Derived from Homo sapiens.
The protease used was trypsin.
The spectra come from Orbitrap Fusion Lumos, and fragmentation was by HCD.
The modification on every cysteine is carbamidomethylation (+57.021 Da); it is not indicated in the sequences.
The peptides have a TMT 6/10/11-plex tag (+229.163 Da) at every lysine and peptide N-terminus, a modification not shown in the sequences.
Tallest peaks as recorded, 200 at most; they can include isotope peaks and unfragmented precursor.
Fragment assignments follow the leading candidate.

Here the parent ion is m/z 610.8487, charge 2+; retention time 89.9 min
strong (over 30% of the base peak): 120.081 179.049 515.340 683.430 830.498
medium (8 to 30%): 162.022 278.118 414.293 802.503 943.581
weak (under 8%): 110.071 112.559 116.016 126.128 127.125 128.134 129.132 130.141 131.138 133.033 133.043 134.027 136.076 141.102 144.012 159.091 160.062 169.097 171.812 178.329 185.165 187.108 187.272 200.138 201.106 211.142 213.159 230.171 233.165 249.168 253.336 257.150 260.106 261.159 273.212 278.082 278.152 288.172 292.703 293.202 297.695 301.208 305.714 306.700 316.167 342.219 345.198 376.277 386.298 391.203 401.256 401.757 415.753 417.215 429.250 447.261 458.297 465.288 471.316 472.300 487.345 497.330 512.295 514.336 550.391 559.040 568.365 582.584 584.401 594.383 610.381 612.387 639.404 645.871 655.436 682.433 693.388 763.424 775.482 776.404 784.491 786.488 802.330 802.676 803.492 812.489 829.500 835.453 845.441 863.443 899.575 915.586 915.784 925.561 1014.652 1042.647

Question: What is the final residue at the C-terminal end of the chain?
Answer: Cysteine, written C.

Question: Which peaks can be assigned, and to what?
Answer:
y_1 +C: 179.05
y_2 +V: 278.12
y_3 +L: 391.20
b_1 +A: 301.21
b_2 +L: 414.29
b_3 +T: 515.34
b_5 +PA: 683.43
b_6 +F: 830.50
b_7 +L: 943.58
b_8 +V: 1042.65
y_2-H2O: 260.11
b_3-H2O: 497.33
b_4-H2O: 594.38
b_6-H2O: 812.49
a_1: 273.21
a_2: 386.30
a_3: 487.35
a_5: 655.44
a_6: 802.50
a_7: 915.59
a_8: 1014.65
PA-CO internal: 141.10
PA internal: 169.10
LV-CO internal: 185.17
LV internal: 213.16
FL-CO internal: 233.17
FL internal: 261.16
PAF internal: 316.17
TPAF internal: 417.22
PAFL internal: 429.25
F immonium: 120.08
C(cam) immonium: 133.04
cleaved tag: 230.17
reporter: 126.13
reporter: 127.13
reporter: 128.13
reporter: 129.13
reporter: 130.14
reporter: 131.14

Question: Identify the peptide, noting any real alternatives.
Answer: ALTPAFLVC [confident]

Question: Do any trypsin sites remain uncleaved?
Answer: Missed sites: 0.

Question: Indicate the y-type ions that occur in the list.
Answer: y1, y2 and y3.

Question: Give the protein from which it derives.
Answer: Tetratricopeptide repeat protein 4 (TTC4, O95801), residues 359 to 367.

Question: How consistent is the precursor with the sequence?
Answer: The m/z calculates to 610.8492, so the error is -0.8 ppm.